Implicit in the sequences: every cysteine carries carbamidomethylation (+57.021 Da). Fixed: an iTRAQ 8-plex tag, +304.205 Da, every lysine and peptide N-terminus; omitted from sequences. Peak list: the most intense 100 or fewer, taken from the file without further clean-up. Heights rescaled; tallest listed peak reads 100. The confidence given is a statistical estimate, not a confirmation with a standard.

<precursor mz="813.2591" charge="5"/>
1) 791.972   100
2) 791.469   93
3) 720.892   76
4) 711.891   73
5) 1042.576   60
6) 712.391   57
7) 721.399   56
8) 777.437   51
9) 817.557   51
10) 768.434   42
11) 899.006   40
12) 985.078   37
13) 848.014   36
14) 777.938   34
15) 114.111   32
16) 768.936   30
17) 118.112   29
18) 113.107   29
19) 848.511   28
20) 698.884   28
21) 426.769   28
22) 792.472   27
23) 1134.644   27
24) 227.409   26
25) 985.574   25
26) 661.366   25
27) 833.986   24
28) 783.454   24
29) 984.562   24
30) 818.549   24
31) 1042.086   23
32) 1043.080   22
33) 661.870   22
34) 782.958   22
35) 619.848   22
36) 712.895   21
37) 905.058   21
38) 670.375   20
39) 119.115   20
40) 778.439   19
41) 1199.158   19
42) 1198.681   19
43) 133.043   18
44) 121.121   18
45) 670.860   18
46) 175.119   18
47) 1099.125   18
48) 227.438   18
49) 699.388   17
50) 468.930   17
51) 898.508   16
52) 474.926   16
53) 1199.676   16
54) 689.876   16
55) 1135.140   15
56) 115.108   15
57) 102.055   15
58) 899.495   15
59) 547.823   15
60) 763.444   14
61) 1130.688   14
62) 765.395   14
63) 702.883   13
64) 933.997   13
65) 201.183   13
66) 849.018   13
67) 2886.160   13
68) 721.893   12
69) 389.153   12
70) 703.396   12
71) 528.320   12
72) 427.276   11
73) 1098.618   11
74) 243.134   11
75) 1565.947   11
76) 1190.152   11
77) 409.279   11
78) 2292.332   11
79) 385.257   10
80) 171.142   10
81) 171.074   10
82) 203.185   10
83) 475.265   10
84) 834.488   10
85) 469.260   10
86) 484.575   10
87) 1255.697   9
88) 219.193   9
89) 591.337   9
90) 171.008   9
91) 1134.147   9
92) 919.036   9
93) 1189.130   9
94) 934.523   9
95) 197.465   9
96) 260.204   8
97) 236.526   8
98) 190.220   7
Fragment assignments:
102.055,Imm-E
113.107,reporter ion
114.111,reporter ion
115.108,reporter ion
118.112,reporter ion
119.115,reporter ion
121.121,reporter ion
133.043,Imm-C(cam)
175.119,y1
243.134,int. LE
385.257,y3
409.279,y4^2
426.769,b2^2
547.823,b5^2
591.337,b6^2
619.848,b7^2
661.366,b8-H2O^2
661.870,b8-H2O^2 iso1
670.375,b8^2
711.891,b9-H2O^2
712.391,b9-H2O^2 iso1
712.895,b9-H2O^2 iso2
720.892,b9^2
721.399,b9^2 iso1
768.434,b10-H2O^2
768.936,b10-H2O^2 iso1
777.437,b10^2
777.938,b10^2 iso1
778.439,b10^2 iso2
782.958,y11-NH3^2
783.454,y11-NH3^2 iso1
791.469,y11^2
791.972,y11^2 iso1
792.472,y11^2 iso2
817.557,y4
833.986,b11^2
834.488,b11^2 iso1
848.014,y12^2
848.511,y12^2 iso1
849.018,y12^2 iso2
898.508,b12^2
984.562,y14^2
1042.086,y15^2
1098.618,y16^2
1099.125,y16^2 iso1
1130.688,y7
1134.147,y17^2
1190.152,y18-NH3^2
1198.681,y18^2
Suggested sequence: KDGNASGTTLLEALDCILPPTRPTDKPLR
Confidence: high
Mods: only the fixed ones; Intensity explained: 64%; Precursor neutral mass: 4061.259 Da; Residues whose order the peaks leave open: K1-D2, G3-A5, C16-I17, P19-R22, P23-D25, P27-L28

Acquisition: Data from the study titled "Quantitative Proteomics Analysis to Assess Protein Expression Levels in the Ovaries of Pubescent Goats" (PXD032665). The sample analysed here came from Capra hircus. Sample conditions: strain: Anhui white goat; material: ovary; itraq mix: prepubertal and pubertal ovaries. The digest was prepared with trypsin. Data acquired on Q Exactive HF.